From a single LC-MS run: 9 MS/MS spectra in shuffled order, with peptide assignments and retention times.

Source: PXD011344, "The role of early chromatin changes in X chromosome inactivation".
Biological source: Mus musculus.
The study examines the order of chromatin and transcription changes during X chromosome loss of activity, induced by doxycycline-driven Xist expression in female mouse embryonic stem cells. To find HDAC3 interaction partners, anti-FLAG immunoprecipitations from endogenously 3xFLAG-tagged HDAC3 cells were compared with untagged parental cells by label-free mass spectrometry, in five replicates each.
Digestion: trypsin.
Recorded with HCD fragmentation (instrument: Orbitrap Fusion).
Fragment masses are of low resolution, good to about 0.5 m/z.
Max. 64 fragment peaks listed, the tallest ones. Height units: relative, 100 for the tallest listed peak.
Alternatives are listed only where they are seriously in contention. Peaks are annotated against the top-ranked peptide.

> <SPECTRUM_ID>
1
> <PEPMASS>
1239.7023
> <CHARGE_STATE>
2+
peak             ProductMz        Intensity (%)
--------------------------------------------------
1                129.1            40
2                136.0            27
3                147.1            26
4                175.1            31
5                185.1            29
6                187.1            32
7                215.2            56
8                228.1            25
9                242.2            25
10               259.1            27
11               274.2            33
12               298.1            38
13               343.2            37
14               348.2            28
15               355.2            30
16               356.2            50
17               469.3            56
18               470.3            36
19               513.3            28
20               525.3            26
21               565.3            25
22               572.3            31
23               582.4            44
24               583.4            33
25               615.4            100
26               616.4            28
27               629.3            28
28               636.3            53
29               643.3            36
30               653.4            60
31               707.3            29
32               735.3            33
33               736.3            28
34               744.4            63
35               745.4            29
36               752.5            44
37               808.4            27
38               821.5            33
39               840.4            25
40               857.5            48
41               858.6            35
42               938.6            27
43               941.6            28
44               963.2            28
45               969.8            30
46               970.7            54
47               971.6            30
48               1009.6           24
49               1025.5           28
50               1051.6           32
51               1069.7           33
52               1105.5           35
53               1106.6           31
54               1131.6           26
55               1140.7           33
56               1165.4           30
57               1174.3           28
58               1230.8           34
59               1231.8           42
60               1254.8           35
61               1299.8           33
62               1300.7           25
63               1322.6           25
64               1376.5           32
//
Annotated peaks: {"y1": 147.1, "y4": 348.2, "y7": 615.4, "y8": 744.4, "y9": 857.5, "y10": 970.7, "y11": 1069.7, "y12": 1140.7, "y13": 1254.8, "b2": 228.1, "b3": 356.2, "b4": 469.3, "b5": 582.4, "b6": 653.4, "b7": 752.5, "b9": 938.6, "b10": 1009.6, "y1-H2O": 129.1, "y9-NH3": 840.4, "b5-NH3": 565.3, "b8-H2O": 821.5, "precursor-H2O 2+": 1230.8, "y7 M+1": 616.4, "y8 M+1": 745.4, "y10 M+1": 971.6}
Putative peptide: NLQLLAVSVASQNAVLLEGPIGSGK
Certainty: 0.99
RT: 105.2 min

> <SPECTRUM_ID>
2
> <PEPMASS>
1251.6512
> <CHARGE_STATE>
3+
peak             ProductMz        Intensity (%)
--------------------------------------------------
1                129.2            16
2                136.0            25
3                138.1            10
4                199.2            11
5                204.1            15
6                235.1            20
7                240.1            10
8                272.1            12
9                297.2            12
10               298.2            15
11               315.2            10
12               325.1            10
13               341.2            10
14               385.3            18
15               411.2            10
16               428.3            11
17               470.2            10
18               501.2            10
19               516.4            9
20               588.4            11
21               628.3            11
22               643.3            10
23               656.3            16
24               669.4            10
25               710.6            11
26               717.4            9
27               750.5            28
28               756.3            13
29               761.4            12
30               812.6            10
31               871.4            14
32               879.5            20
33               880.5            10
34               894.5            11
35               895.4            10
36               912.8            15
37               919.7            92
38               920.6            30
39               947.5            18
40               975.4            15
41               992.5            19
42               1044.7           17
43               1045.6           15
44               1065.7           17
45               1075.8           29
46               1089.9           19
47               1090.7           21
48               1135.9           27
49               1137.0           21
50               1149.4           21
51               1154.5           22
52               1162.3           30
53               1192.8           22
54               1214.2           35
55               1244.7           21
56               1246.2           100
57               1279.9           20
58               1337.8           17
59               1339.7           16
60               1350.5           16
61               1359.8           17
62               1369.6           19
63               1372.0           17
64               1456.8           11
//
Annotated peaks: {"y2": 272.1, "y3": 385.3, "y6": 750.5, "y7": 879.5, "y8": 992.5, "y10": 1192.8, "y12": 1456.8, "y15 2+": 919.7, "y17 2+": 1065.7, "y22 2+": 1350.5, "b3": 315.2, "b4": 428.3, "b6": 656.3, "b13 2+": 756.3, "b14 2+": 812.6, "b18 2+": 1075.8, "b19 2+": 1149.4, "y11-H2O": 1337.8, "b3-H2O": 297.2, "b3-NH3": 298.2, "b4-NH3": 411.2, "imm. Y": 136.0}
Putative peptide: DKAILDIERPDLMIYEPHFTYSLLEHVELPR
Certainty: 0.99
RT: 96.5 min

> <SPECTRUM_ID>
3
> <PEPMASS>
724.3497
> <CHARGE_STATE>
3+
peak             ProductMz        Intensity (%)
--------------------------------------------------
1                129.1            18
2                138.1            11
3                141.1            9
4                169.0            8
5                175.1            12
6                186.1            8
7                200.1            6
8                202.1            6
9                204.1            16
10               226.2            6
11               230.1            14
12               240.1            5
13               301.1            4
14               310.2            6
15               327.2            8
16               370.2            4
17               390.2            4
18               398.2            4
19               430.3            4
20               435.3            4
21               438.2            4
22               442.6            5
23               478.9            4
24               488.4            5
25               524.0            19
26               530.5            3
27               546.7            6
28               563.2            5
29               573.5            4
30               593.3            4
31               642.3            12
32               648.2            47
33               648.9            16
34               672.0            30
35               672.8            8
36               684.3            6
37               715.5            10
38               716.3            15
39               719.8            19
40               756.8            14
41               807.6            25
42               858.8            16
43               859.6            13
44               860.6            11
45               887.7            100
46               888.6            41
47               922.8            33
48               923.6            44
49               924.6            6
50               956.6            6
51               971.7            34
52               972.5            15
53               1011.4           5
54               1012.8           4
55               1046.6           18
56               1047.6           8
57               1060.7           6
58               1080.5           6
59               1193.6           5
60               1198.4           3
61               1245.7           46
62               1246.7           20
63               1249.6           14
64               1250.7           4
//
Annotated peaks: {"y1": 175.1, "y5": 642.3, "y6 2+": 390.2, "y10": 1245.7, "y11 2+": 672.0, "y14 2+": 807.6, "y15 2+": 858.8, "y16 2+": 887.7, "y17 2+": 922.8, "y18 2+": 971.7, "y18 3+": 648.2, "b2": 230.1, "b3": 327.2, "b4": 398.2, "b8": 716.3, "b3-NH3": 310.2, "b5-NH3": 438.2, "a2": 202.1, "a4": 370.2, "y12-NH3 2+ or y12-H2O 2+": 719.8, "y10 M+1": 1246.7}
Putative peptide: DNPAGCTGLPSYSEHPTLRR
Certainty: 0.99
RT: 32.1 min

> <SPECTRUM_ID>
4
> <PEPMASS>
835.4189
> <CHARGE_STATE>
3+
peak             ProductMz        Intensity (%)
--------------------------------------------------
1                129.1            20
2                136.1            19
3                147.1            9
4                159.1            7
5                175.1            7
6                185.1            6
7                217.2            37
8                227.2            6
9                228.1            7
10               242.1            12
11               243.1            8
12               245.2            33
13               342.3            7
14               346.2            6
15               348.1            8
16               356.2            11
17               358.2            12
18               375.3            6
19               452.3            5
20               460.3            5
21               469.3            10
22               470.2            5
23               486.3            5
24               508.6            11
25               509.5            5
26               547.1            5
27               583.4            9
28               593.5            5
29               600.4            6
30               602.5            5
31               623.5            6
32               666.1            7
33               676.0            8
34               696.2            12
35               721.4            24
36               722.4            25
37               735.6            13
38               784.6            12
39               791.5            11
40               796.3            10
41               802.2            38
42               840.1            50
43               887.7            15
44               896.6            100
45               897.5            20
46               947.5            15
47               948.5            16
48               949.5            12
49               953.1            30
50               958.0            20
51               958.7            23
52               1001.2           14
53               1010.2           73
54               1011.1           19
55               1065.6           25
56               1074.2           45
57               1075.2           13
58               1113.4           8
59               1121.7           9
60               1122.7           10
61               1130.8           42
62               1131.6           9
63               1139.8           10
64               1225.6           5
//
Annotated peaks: {"y1": 147.1, "y3": 346.2, "y4": 460.3, "y14 2+": 796.3, "y15 2+": 840.1, "y16 2+": 896.6, "y17 2+": 953.1, "y18 2+": 1010.2, "y19 2+": 1074.2, "y20 2+": 1130.8, "b2": 245.2, "b3": 358.2, "b4": 486.3, "b5": 600.4, "b17 2+": 958.7, "y1-H2O": 129.1, "y18-H2O 2+": 1001.2, "y20-H2O 2+": 1121.7, "b2-H2O": 227.2, "b4-NH3": 469.3, "b5-NH3": 583.4, "a2": 217.2}
Putative peptide: MLLQNILSQTEEGSSRQENAQK
Certainty: 0.99
RT: 55.6 min

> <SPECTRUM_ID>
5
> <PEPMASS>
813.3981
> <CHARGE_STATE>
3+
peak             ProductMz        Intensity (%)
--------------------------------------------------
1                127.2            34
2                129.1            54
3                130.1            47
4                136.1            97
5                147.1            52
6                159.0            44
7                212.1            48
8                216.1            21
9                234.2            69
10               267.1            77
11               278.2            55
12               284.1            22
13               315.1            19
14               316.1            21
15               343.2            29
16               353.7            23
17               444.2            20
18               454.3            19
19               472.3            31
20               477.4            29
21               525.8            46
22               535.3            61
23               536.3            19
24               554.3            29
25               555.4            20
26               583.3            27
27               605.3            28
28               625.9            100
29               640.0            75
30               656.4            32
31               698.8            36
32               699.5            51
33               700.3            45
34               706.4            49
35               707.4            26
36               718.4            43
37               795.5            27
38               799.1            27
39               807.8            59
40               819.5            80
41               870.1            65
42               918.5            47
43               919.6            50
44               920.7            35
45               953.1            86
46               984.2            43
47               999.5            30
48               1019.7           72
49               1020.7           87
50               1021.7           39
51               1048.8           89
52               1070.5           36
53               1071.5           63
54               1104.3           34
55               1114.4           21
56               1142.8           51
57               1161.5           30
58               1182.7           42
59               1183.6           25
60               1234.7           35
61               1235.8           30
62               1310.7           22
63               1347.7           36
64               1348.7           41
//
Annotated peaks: {"y1": 147.1, "y2": 234.2, "y4": 477.4, "y5": 605.3, "y6": 718.4, "y7": 819.5, "y8": 918.5, "y9": 1019.7, "y10": 1182.7, "y11": 1310.7, "y14 2+": 870.1, "y15 2+": 919.6, "y16 2+": 984.2, "y17 2+": 1048.8, "y17 3+": 699.5, "y18 2+": 1114.4, "y19 2+": 1142.8, "b3": 212.1, "b4": 343.2, "b5": 472.3, "b9": 999.5, "y1-H2O": 129.1, "y2-H2O": 216.1, "b5-H2O": 454.3, "b8-H2O": 795.5, "a2": 127.2, "a4": 315.1, "a5": 444.2, "precursor-H2O 3+": 807.8, "imm. Y": 136.1, "imm. W": 159.0, "y10 M+1": 1183.6}
Putative peptide: GPGMEEVIWEQYTVTLQKDSK
Certainty: 0.99
RT: 76.7 min

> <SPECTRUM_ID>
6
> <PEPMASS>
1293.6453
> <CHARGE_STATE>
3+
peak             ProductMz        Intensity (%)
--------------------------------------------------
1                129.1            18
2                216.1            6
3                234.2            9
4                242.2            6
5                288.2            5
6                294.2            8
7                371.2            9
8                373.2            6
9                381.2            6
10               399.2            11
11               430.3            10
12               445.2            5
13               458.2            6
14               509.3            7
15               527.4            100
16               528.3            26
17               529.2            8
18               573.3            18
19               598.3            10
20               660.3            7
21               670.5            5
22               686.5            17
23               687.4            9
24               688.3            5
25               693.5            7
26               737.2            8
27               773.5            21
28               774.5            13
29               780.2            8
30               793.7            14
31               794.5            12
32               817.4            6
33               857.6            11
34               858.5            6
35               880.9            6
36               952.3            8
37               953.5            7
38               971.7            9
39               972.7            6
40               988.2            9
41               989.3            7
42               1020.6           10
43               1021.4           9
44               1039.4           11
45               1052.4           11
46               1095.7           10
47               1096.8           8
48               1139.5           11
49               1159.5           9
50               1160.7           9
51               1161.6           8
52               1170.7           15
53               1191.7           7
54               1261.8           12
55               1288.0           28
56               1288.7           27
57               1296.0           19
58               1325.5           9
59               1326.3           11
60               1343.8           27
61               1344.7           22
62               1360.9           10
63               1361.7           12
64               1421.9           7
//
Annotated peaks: {"y2": 234.2, "y4": 430.3, "y5": 527.4, "y6": 598.3, "y8": 857.6, "y9": 1020.6, "y12": 1343.8, "y14 2+": 780.2, "y18 2+": 952.3, "y27 2+": 1325.5, "y28 2+": 1360.9, "b2": 242.2, "b3": 371.2, "b4": 458.2, "b5": 573.3, "b6": 686.5, "b7": 773.5, "b11": 1159.5, "y1-H2O": 129.1, "y2-H2O": 216.1, "y5-H2O": 509.3, "precursor-H2O 3+": 1288.0, "y5 M+1": 528.3, "b6 M+1": 687.4, "b7 M+1": 774.5, "y8 M+1": 858.5, "y12 M+1": 1344.7}
Putative peptide: IKESDISPTGMASQSASSGAASGAESKPLIYQMAPPVSK
Certainty: 0.99
RT: 57.5 min

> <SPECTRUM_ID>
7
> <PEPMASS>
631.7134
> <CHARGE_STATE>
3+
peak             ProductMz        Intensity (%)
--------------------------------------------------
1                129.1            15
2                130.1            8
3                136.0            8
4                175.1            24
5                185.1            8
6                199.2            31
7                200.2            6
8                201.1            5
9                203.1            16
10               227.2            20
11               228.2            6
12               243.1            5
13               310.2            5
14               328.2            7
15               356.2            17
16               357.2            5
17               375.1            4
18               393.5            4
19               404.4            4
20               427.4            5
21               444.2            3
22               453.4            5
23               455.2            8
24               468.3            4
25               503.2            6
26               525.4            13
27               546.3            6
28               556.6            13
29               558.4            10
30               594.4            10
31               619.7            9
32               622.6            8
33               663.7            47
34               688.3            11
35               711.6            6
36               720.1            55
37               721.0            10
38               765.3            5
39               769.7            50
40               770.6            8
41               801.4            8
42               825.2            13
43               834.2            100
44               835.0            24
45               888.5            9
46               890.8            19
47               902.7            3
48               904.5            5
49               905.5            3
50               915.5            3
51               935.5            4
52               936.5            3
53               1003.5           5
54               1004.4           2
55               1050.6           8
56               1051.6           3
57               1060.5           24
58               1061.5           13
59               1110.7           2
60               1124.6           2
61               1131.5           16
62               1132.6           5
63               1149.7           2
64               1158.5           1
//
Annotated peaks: {"y1": 175.1, "y5": 558.4, "y11 2+": 619.7, "y12 2+": 663.7, "y13 2+": 720.1, "y14 2+": 769.7, "y15 2+": 834.2, "y15 3+": 556.6, "y16 2+": 890.8, "y16 3+": 594.4, "b2": 227.2, "b3": 356.2, "b4": 455.2, "b10": 1110.7, "y4-NH3": 444.2, "y15-H2O 2+": 825.2, "a2": 199.2, "b3 M+1": 357.2}
Putative peptide: LLEVLSGERLPKPTKGR
Certainty: 0.99
RT: 29.8 min

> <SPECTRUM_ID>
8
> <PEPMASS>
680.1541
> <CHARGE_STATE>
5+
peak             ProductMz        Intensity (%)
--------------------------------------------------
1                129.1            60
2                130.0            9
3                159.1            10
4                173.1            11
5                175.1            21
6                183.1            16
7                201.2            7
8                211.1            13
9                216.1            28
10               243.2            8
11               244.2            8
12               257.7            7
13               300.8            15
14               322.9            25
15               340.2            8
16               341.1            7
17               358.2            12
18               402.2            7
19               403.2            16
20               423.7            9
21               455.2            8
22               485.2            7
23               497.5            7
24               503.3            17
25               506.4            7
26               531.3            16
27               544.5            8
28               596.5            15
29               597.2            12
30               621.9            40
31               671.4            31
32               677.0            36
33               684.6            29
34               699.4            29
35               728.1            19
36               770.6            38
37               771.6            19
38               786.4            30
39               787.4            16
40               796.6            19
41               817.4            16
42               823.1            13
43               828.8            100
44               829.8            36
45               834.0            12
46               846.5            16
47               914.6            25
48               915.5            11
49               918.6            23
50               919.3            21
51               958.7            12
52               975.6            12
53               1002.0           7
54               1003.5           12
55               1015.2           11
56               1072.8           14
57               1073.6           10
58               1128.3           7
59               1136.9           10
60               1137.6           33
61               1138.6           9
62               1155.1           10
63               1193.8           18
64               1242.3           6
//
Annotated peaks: {"y1": 175.1, "y3": 403.2, "y4": 531.3, "y5 2+": 322.9, "y7": 846.5, "y8": 975.6, "y15 3+": 596.5, "y16 2+": 958.7, "y17 2+": 1015.2, "y18 2+": 1072.8, "y19 2+": 1136.9, "y20 2+": 1193.8, "y21 2+": 1242.3, "y21 3+": 828.8, "b4": 402.2, "b5": 503.3, "b6 2+": 300.8, "b7": 699.4, "b8": 786.4, "b9": 914.6, "b10 2+": 506.4, "b21 2+": 1155.1, "b21 3+": 770.6, "b25 3+": 918.6, "y19-H2O 2+": 1128.3, "b5-H2O": 485.2, "a2": 216.1, "b8 M+1": 787.4, "b9 M+1": 915.5}
Putative peptide: SRGTTPVSKPLEDIEARPDMQLESDLKLDR
Certainty: 0.99
RT: 52.3 min

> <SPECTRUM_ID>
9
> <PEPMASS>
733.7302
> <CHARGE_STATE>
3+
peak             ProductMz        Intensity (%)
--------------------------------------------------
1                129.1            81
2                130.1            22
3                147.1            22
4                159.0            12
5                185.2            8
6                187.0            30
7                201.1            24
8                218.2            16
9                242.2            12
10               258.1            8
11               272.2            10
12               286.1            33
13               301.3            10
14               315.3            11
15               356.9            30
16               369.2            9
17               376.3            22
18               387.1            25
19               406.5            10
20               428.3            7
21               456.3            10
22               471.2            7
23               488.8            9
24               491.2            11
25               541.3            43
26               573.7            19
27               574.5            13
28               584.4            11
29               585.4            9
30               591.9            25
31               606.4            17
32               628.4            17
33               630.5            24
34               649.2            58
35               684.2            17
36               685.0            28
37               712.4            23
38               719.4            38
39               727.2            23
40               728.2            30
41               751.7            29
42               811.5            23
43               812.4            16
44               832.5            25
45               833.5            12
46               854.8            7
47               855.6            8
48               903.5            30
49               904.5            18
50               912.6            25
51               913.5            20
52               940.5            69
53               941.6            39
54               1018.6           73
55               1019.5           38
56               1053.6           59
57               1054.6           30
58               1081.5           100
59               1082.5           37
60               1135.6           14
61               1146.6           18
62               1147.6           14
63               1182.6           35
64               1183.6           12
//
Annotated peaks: {"y1": 147.1, "y2": 218.2, "y4": 376.3, "y5": 491.2, "y6": 606.4, "y7": 719.4, "y8": 832.5, "y9": 903.5, "y10": 1018.6, "y11": 1146.6, "y12 2+": 630.5, "b3": 456.3, "b4": 584.4, "b5": 712.4, "b5 2+": 356.9, "b6": 811.5, "b6 2+": 406.5, "b7": 940.5, "b7 2+": 471.2, "b8": 1053.6, "b10 2+": 649.2, "b14 2+": 854.8, "b15 2+": 912.6, "y2-NH3": 201.1, "y3-NH3": 272.2, "a2": 242.2, "a3": 428.3, "a1 or y1-H2O": 129.1, "imm. W": 159.0, "y8 M+1": 833.5, "y9 M+1": 904.5, "b7 M+1": 941.6, "y10 M+1": 1019.5, "b8 M+1": 1054.6, "y11 M+1": 1147.6}
Putative peptide: RLWQQVELKDAILDDSAAK
Certainty: 0.99
RT: 52.7 min